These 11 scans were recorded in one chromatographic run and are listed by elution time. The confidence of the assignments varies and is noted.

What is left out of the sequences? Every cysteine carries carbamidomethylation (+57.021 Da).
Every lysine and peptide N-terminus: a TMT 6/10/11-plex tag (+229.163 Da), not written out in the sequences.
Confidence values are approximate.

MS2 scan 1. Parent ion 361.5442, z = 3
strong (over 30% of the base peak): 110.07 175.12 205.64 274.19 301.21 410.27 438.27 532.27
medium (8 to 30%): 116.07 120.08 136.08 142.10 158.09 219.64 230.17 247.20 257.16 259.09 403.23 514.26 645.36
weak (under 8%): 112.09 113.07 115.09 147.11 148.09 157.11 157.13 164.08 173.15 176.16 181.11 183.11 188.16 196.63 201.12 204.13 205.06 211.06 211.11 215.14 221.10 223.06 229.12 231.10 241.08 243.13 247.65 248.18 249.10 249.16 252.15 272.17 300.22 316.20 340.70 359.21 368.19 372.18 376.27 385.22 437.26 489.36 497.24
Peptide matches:
1. AHLEEVR | uncertain
2. AHELEVR | outside chance
Two adjacent residues could be the other way round.
Assigned peaks, taking the likeliest candidate: y1 at 175.12, y2 at 274.19, y3 at 403.23, y4 at 532.27, y5 at 645.36, b1 at 301.21, b2 at 438.27, b2++ at 219.64, b4++ at 340.70, y1-H2O at 157.11, y1-NH3 at 158.09, y2-NH3 at 257.16, y3-H2O at 385.22, y4-H2O at 514.26, a2 at 410.27, int EV-CO at 201.12, int EV-H2O at 211.11, int LE-CO at 215.14, int EV at 229.12, int EE-CO at 231.10, int EE-H2O at 241.08, int LE at 243.13, int EE at 259.09, int LEE at 372.18, immonium H at 110.07, immonium R-NH3 at 112.09, cleaved tag at 230.17

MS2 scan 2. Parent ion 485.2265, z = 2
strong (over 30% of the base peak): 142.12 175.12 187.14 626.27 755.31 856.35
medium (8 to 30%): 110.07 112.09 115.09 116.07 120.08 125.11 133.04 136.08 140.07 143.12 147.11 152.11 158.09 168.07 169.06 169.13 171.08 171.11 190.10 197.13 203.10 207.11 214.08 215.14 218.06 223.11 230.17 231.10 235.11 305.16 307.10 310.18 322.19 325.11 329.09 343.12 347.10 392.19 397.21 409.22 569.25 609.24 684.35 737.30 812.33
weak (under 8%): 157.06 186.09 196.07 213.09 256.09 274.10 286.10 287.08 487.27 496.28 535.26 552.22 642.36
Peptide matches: no peptide assigned

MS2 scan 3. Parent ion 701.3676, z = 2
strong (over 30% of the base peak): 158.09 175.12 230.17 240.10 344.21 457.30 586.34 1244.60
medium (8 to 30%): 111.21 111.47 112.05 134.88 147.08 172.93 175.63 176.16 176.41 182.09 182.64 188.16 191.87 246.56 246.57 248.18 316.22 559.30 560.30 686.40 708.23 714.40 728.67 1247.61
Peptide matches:
1. NLEQEQQQR | probable
Intensity explained: 49% | Protein: Prostate tumor-overexpressed gene 1 protein (PTOV1, Q86YD1) | Location: 404-412
Assigned peaks: y1 at 175.12, y4 at 559.30, b1 at 344.21, b2 at 457.30, b3 at 586.34, b4 at 714.40, y1-NH3 at 158.09, a1 at 316.22, a4 at 686.40, cleaved tag at 230.17

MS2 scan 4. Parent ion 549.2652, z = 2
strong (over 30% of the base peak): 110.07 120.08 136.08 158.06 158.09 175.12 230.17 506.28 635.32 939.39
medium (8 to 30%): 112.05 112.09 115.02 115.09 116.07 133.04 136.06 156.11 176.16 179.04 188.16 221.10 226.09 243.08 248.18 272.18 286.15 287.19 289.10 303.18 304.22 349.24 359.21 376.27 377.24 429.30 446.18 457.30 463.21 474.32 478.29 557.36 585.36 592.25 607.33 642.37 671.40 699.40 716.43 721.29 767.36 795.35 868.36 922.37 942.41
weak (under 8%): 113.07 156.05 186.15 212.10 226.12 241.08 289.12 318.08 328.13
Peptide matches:
1. FEEACGR | outside chance
2. FEECAGR | outside chance
Two adjacent residues could be the other way round.
Assigned peaks, taking the likeliest candidate: y1 at 175.12, y4 at 463.21, y5 at 592.25, y6 at 721.29, b1 at 377.24, b2 at 506.28, b3 at 635.32, y1-NH3 at 158.09, y4-NH3 at 446.18, a1 at 349.24, a2 at 478.29, a3 at 607.33, int ACG at 289.10, immonium R-NH3 at 112.09, immonium F at 120.08, immonium C(cam) at 133.04, cleaved tag at 230.17

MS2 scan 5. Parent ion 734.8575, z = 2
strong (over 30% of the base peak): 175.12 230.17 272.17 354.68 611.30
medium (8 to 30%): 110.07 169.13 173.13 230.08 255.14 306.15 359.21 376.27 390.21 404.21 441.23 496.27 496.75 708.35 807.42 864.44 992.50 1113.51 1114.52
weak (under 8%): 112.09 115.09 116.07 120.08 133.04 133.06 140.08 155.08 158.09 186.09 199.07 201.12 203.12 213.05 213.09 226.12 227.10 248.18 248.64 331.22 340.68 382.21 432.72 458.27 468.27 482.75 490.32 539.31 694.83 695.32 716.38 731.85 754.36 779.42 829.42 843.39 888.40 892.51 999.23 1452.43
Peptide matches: no peptide assigned

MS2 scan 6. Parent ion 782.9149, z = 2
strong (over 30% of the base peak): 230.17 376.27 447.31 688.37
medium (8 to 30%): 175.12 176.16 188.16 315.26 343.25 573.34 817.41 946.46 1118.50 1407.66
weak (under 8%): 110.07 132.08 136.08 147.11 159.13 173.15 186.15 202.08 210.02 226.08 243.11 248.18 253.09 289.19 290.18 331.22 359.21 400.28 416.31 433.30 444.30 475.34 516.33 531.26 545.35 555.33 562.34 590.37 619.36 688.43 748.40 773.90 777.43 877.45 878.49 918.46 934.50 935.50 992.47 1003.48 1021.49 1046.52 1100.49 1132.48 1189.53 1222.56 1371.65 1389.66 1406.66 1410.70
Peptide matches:
1. IGSDGSQEDAK | uncertain
2. LTEDEEGNAK at M+1 | outside chance
Different peptides fit this precursor.
Assigned peaks, taking the likeliest candidate: y1 at 376.27, y2 at 447.31, y3 at 562.34, y10 at 1222.56, b1 at 343.25, b2 at 400.28, b8 at 1003.48, b9 at 1118.50, b10 at 1189.53, y7-NH3 at 946.46, y8-NH3++ at 531.26, b9-H2O at 1100.49, a1 at 315.26, prec-H2O++ at 773.90, cleaved tag at 230.17

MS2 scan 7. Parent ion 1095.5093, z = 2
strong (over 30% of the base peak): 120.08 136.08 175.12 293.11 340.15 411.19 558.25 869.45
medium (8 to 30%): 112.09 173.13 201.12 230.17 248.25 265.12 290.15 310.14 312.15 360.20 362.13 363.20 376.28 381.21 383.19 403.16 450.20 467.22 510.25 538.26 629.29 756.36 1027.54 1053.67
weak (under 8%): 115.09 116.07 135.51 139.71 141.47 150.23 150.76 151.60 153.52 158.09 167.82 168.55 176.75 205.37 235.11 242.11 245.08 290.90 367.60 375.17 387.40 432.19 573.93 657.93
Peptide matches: no peptide assigned

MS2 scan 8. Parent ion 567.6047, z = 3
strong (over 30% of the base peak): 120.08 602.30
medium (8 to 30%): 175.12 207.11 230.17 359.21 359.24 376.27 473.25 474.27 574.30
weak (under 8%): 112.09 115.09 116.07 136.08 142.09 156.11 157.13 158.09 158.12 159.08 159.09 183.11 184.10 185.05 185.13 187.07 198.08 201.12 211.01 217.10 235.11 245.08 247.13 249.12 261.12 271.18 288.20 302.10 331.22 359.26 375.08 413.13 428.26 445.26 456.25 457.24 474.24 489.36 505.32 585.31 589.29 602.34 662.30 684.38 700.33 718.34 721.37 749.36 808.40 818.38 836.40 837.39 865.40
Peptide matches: no reliable match

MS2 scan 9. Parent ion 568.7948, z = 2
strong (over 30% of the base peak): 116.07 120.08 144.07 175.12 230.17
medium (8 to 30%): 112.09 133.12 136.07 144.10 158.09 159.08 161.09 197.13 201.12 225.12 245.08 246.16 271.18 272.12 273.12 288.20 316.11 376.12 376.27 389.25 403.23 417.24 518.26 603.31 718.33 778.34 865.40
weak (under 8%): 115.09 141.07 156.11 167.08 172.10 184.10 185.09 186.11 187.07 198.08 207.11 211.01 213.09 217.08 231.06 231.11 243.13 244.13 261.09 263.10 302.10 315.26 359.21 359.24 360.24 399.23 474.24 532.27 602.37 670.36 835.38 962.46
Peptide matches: no confident match

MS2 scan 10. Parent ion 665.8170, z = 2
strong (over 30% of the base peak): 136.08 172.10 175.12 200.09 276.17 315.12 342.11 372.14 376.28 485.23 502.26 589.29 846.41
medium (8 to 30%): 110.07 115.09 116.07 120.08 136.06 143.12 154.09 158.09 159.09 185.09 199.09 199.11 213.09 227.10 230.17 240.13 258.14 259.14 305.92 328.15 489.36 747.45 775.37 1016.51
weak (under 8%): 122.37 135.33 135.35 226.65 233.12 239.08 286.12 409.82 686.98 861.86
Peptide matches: unidentified

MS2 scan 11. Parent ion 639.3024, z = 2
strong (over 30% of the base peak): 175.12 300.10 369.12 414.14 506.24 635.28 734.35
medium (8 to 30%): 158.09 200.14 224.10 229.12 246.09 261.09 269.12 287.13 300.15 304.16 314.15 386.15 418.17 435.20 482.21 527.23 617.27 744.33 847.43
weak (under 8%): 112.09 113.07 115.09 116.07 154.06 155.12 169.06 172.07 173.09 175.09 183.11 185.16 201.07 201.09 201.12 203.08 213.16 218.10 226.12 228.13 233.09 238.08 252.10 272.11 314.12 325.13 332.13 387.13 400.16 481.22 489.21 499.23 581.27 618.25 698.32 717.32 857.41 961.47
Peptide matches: no confident match

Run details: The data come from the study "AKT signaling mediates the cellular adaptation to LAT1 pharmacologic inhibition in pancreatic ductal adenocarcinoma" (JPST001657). Biological source: Homo sapiens. Sample details: strain: MIA PaCa-2; material: cells. Cleavage enzyme: trypsin. The data come from Q Exactive.